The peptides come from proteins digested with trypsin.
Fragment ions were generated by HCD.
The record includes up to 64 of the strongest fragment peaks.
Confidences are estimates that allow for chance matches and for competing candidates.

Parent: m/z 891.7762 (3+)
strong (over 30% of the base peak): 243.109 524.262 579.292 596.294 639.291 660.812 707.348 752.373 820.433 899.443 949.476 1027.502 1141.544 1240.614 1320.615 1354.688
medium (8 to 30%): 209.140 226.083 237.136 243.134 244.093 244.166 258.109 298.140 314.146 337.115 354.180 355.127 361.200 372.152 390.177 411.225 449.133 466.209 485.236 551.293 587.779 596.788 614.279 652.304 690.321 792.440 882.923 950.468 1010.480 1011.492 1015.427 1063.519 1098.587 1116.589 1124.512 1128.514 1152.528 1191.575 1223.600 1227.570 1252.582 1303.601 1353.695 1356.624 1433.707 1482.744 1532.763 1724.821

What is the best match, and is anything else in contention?
1. HVDNIQIENQELVNQFLDYWR [confident]

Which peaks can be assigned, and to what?
209.140 → a2+
226.083 → int. EN-H2O
237.136 → b2+
243.109 → int. NQ
243.134 → int. IE
244.093 → int. EN
258.109 → int. QE
354.180 → b6++
361.200 → y2+
372.152 → int. ENQ
390.177 → int. NQF
466.209 → b4+
485.236 → int. QIEN
524.262 → y3+
551.293 → a5+
579.292 → b5+
587.779 → b10-NH3++
596.294 → b10++
639.291 → y4+
652.304 → b11-NH3++
660.812 → b11++
690.321 → b6-NH3+
707.348 → b6+
752.373 → y5+
792.440 → a7+
820.433 → b7+
899.443 → y6+
949.476 → b8+
1010.480 → y7-NH3+
1011.492 → y7-NH3+ isotope
1027.502 → y7+
1063.519 → b9+
1124.512 → y8-NH3+
1141.544 → y8+
1191.575 → b10+
1223.600 → y9-NH3+
1240.614 → y9+
1303.601 → b11-NH3+
1320.615 → b11+
1353.695 → y10+
1354.688 → y10+ isotope
1433.707 → b12+
1482.744 → y11+
1532.763 → b13+

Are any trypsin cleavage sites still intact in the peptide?
Count: 0.